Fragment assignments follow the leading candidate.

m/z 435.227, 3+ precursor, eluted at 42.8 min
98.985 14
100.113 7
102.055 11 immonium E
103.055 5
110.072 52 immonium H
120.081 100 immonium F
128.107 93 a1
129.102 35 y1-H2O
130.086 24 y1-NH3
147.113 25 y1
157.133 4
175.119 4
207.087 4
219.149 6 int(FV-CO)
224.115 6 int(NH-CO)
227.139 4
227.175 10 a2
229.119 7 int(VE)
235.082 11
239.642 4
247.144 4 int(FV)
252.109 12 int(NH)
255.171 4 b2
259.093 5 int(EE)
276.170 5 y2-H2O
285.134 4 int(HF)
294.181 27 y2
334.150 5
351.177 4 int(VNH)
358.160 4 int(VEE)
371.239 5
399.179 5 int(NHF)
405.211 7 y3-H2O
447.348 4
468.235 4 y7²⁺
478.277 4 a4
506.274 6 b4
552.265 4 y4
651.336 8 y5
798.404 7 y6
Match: [Acetyl]-LVNHFVEEFK (strong, 85%); else none of these (very weak, 15%)
Theoretical neutral mass: 1302.6608 Da | Share of listed intensity explained: 88% | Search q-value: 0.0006 | Measured neutral mass: 1302.659 Da

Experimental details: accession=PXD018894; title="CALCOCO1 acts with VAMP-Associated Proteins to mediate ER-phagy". Material from Homo sapiens was analysed. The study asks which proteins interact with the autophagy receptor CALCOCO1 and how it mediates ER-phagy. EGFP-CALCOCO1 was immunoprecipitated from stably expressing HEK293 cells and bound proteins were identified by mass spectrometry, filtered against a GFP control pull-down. The protease here was trypsin. Spectra were acquired by HCD fragmentation; the instrument was Q Exactive.